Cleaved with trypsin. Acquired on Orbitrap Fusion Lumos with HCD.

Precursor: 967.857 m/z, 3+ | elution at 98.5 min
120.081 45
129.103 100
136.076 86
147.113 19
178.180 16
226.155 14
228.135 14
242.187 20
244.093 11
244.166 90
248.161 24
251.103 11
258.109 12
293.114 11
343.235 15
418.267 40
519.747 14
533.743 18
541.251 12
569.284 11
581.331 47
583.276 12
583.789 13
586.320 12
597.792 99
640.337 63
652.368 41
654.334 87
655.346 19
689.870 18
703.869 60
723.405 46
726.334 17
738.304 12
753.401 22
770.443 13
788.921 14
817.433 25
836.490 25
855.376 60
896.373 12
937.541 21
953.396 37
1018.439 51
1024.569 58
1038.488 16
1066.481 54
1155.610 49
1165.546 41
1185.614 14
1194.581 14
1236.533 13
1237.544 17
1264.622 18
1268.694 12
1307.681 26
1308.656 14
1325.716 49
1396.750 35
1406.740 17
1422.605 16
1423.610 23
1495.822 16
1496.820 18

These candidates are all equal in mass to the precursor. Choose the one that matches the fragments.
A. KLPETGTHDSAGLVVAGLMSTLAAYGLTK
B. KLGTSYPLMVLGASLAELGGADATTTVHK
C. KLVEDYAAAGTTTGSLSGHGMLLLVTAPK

A
For the b and y ions, the match counts are 24 for A, 2 for B and 3 for C.

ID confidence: very strong, 99%
Ions assigned: 129.10 = y(1)-H2O, 136.08 = imm Y, 147.11 = y(1), 228.14 = int(VAG), 242.19 = b(2), 248.16 = y(2), 343.24 = y(3)-H2O, 418.27 = y(4), 569.28 = b(11)++, 581.33 = y(5), 597.79 = b(12)++, 652.37 = y(6), 654.33 = b(13)++, 689.87 = y(14)-H2O++, 703.87 = b(14)++, 723.41 = y(7), 753.40 = b(15)++, 788.92 = b(16)++, 817.43 = b(17)++, 836.49 = y(8), 937.54 = y(9), 1024.57 = y(10), 1155.61 = y(11), 1194.58 = b(12), 1268.69 = y(12), 1325.72 = y(13), 1396.75 = y(14), 1406.74 = b(14), 1495.82 = y(15), 1496.82 = y(15) iso1
Likely also present: HFANANAEYFAADYESAEQALNEVPK (3+, m/z 967.12): 244.17 = y(2), 541.25 = b(5), 586.32 = y(5), 726.33 = b(7), 770.44 = y(7), 855.38 = b(8), 1018.44 = b(9), 1185.61 = y(11), 1422.61 = b(13)